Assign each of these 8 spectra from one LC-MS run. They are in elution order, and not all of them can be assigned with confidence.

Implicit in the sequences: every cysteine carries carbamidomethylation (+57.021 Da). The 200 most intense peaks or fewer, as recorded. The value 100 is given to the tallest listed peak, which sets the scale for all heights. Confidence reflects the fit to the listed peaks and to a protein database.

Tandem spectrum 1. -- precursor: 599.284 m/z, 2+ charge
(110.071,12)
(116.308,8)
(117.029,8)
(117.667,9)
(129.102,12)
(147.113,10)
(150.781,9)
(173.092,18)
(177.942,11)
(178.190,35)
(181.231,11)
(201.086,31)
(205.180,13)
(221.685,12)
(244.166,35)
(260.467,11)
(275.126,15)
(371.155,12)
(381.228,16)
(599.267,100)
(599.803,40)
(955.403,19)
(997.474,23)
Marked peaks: 147.113 y1 +K; 244.166 y2 +P; 381.228 y3 +H; 997.474 y8; 201.086 b2 +AE; 129.102 y1-H2O; 371.155 b4-H2O; 173.092 a2; 275.126 int. HH; 110.071 Imm-H
Peptide matches:
- AESTYQHHPK - 80%
Measured neutral mass: 1196.553 Da

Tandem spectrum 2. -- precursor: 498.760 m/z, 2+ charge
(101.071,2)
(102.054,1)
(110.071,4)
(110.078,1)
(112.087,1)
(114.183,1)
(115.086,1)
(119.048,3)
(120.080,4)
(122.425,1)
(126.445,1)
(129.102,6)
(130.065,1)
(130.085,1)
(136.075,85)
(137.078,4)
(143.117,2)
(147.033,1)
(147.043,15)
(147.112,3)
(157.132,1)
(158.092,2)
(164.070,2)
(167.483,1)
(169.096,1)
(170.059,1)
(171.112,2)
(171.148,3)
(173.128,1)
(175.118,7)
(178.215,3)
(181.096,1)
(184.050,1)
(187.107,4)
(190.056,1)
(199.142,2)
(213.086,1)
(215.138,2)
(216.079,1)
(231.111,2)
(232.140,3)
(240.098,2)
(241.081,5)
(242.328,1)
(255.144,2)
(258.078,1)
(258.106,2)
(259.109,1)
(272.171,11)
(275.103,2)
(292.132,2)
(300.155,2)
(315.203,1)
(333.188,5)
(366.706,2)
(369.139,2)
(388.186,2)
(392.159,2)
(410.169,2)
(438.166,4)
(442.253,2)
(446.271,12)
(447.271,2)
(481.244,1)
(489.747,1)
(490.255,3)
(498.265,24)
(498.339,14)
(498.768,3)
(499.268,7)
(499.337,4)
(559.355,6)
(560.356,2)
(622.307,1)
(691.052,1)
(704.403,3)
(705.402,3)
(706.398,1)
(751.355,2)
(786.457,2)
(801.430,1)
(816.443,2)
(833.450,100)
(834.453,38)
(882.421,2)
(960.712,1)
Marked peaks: nothing assigned
Peptide matches: unidentified
Measured neutral mass: 995.505 Da

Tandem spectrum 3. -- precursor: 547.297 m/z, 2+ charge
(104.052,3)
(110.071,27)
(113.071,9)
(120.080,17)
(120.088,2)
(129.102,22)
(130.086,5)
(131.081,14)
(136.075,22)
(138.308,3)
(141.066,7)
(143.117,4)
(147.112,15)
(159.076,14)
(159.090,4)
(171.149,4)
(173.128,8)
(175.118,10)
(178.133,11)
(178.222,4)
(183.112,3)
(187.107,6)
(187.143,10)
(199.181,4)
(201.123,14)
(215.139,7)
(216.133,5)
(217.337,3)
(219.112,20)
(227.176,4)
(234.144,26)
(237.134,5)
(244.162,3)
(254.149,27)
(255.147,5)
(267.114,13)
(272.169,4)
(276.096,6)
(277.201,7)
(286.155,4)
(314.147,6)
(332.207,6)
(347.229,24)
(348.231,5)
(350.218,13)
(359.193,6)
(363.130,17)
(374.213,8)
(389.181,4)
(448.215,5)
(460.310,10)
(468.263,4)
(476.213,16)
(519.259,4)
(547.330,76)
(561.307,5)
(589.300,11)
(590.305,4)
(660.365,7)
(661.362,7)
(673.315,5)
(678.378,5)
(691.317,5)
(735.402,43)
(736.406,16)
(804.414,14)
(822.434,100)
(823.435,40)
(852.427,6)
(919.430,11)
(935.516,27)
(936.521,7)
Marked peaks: 147.112 y1 +K; 234.144 y2 +S; 347.229 y3 +L; 460.310 y4 +I; 678.378 y5 +W[Dioxidation]; 735.402 y6 +G; 822.434 y7 +S; 935.516 y8 +L; 468.263 y8++; 159.076 b2 +GT; 359.193 b4 +LS; 129.102 y1-H2O; 130.086 y1-NH3; 216.133 y2-H2O; 660.365 y5-H2O; 804.414 y7-H2O; 141.066 b2-H2O; 254.149 b3-H2O; 131.081 a2; 244.162 a3; 173.128 int. LS-CO; 183.112 int. LS-H2O; 187.143 int. TL-CO; 199.181 int. IL-CO; 201.123 int. LS; 215.139 int. TL; 227.176 int. IL; 276.096 int. GW[Dioxidation]; 363.130 int. SGW[Dioxidation]; 389.181 int. GW[Dioxidation]I; 476.213 int. LSGW[Dioxidation]; 159.090 Imm-W; 348.231 y3 iso1; 736.406 y6 iso1; 823.435 y7 iso1; 936.521 y8 iso1
Peptide matches:
- GTLSGW[Dioxidation]ILSK - 90%
Theoretical neutral mass: 1092.5815 Da | Backbone bonds with an ion: 8 of 9 | Measured neutral mass: 1092.579 Da

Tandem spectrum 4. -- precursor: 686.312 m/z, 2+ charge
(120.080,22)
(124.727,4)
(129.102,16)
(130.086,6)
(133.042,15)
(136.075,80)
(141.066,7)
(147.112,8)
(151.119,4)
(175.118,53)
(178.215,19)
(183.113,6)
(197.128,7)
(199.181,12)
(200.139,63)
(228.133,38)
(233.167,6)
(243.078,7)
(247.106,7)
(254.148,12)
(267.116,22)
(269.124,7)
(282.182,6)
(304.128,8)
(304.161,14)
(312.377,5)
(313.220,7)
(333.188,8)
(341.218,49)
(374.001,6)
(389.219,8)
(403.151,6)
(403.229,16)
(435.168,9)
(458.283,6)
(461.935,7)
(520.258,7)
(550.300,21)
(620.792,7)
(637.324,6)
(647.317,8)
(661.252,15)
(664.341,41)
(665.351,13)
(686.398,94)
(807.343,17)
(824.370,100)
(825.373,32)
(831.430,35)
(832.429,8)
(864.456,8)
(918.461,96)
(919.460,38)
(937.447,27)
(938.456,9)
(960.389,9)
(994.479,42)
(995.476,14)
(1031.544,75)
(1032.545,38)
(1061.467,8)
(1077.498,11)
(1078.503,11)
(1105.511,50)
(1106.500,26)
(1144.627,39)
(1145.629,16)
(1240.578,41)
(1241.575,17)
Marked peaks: 175.118 y1 +R; 304.161 y2 +E; 403.229 y3 +V; 550.300 y4 +F; 664.341 y5 +N; 824.370 y6 +C; 937.447 y7 +L; 994.479 y8 +G; 1240.578 y10 +YT[Dehydrated]; 620.792 y10++; 435.168 b4; 647.317 y5-NH3; 807.343 y6-NH3; 267.116 a2; 141.066 int. T[Dehydrated]G; 247.106 int. YT[Dehydrated]; 254.148 int. T[Dehydrated]GL; 304.128 int. YT[Dehydrated]G; 120.080 Imm-F; 133.042 Imm-C(cam); 136.075 Imm-Y; 825.373 y6 iso1; 938.456 y7 iso1; 995.476 y8 iso1; 1241.575 y10 iso1
Peptide matches:
- MYT[Dehydrated]GLCNFVER - 85%
Theoretical neutral mass: 1370.6111 Da | Backbone bonds with an ion: 9 of 10 | Measured neutral mass: 1370.609 Da

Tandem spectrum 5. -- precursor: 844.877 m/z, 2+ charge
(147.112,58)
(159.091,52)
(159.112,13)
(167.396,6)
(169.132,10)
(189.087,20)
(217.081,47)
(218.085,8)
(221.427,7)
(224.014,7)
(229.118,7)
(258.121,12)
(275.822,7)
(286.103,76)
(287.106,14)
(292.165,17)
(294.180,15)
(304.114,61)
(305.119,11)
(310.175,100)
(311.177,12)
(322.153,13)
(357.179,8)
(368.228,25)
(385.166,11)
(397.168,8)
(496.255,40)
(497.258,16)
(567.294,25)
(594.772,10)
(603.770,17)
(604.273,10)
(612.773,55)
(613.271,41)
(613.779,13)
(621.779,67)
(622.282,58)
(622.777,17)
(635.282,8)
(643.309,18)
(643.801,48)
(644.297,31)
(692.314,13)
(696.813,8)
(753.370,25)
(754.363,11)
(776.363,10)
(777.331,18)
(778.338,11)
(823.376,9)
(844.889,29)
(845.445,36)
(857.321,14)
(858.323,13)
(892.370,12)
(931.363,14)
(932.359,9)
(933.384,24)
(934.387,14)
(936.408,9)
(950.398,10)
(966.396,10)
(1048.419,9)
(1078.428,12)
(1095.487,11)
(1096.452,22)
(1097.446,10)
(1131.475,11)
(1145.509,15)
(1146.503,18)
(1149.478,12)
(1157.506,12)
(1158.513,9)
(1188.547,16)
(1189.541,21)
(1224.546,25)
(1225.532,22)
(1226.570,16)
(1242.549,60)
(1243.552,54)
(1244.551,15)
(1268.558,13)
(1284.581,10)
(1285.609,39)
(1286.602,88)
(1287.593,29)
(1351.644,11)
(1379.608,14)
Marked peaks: 147.112 y1 +K; 310.175 y2 +Y; 496.255 y3 +W; 567.294 y4 +A; 753.370 y5 +W; 892.370 y6 +D[Cation:Al]; 1189.541 y9 +PVT; 1286.602 y10 +P; 643.801 y10++; 217.081 b2 +SE; 304.114 b3 +S; 936.408 b9; 1379.608 b12 +WAW; 292.165 y2-H2O; 1268.558 y10-H2O; 635.282 y10-NH3++; 286.103 b3-H2O; 385.166 b4-H2O; 189.087 a2; 294.180 int. VPP; 159.091 Imm-W; 218.085 b2 iso1; 287.106 b3-H2O iso1; 305.119 b3 iso1; 311.177 y2 iso1; 497.258 y3 iso1; 644.297 y10++ iso1
Peptide matches:
- SESVPPVTDWAWYK and an aluminium ion in place of three protons (+23.958 Da), position not fixed by the fragments - 90%
Measured neutral mass: 1687.739 Da

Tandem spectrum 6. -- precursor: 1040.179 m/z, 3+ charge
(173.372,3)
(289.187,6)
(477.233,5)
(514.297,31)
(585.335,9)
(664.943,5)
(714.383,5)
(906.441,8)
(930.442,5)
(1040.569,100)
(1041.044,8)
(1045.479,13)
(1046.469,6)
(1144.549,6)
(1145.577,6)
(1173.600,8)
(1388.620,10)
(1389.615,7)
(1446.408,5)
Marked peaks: 289.187 y3 +AAK; 514.297 y5 +PQ; 585.335 y6 +A; 714.383 y7 +E; 930.442 y9 +SE; 1045.479 y10 +D; 1144.549 y11 +V; 1388.620 y13 +DE; 906.441 b7; 1173.600 b10 +PGL; 477.233 int. TFID; 1389.615 y13 iso1
Peptide matches:
- N[Deamidated]SREYVRPGLPVTFIDEVDSEEAPQAAK - 90%
Theoretical neutral mass: 3117.5255 Da | Backbone bonds with an ion: 10 of 27 | Measured neutral mass: 3117.515 Da

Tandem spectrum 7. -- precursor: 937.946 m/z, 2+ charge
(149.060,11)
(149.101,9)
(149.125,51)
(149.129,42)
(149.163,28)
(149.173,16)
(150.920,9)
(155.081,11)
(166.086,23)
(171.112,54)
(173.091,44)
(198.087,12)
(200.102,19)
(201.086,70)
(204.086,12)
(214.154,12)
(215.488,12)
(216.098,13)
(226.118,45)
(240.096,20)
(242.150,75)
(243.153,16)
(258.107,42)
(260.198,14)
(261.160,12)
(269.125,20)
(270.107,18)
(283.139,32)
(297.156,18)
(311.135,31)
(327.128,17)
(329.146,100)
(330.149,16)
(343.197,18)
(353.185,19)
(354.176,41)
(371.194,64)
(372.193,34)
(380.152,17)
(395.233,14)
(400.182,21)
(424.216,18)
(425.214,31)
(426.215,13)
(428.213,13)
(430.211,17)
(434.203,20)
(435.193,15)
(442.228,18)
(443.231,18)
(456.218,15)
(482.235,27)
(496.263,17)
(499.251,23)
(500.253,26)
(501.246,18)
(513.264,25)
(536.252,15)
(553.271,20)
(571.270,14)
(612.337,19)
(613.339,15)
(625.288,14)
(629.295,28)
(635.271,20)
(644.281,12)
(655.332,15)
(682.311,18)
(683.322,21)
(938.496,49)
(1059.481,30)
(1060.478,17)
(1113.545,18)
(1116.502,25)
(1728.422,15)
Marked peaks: 166.086 y1 +F; 435.193 y4 +N[Ammonia-loss]TA; 635.271 y6 +AE; 1059.481 y10; 1116.502 y11 +G; 171.112 b2 +AV; 242.150 b3 +A; 371.194 b4 +E; 499.251 b5 +Q; 612.337 b6 +L; 353.185 b4-H2O; 482.235 b5-NH3; 214.154 a3; 343.197 a4; 270.107 int. N[Ammonia-loss]TA; 283.139 int. GPQ; 297.156 int. PQA; 311.135 int. AEQ-H2O; 329.146 int. AEQ; 354.176 int. GPQA; 400.182 int. AQAE; 425.214 int. PQAQ; 428.213 int. VAEQ; 430.211 int. FGPQ; 442.228 int. AEQL; 243.153 b3 iso1; 330.149 int. AEQ iso1; 372.193 b4 iso1; 426.215 int. PQAQ iso1; 613.339 b6 iso1; 1060.478 y10 iso1
Peptide matches:
- AVAEQLFGPQAQAEN[Ammonia-loss]TAF - 65%
Measured neutral mass: 1873.877 Da

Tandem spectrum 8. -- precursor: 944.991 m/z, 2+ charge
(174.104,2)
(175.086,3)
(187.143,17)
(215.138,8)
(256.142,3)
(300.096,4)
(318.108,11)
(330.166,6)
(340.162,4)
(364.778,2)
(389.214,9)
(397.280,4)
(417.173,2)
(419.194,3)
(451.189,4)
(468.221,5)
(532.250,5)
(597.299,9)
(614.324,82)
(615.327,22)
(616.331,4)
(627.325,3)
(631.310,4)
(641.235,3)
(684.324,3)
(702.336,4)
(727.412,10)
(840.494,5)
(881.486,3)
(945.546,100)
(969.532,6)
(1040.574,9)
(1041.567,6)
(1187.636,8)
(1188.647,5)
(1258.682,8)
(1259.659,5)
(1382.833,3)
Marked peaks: 389.214 y3 +NQK; 614.324 y5 +PQ; 727.412 y6 +I; 840.494 y7 +I; 969.532 y8 +E; 1040.574 y9 +A; 1187.636 y10 +F; 1258.682 y11 +A; 215.138 b2 +TI; 330.166 b3 +D; 631.310 b5 +W[Oxidation]V; 702.336 b6 +A; 597.299 y5-NH3; 684.324 b6-H2O; 187.143 a2; 318.108 int. DW[Oxidation]; 340.162 int. PQN; 419.194 int. AFAE; 468.221 int. PQNQ; 615.327 y5 iso1; 616.331 y5 iso2; 1188.647 y10 iso1
Peptide matches:
- TIDW[Oxidation]VAFAEIIPQNQK - 75%
Measured neutral mass: 1887.967 Da

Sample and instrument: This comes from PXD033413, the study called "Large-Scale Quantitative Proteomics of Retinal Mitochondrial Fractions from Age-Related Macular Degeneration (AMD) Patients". The analysed material came from Homo sapiens. Digestion: trypsin. Measurements were performed with Orbitrap Fusion Lumos as the instrument.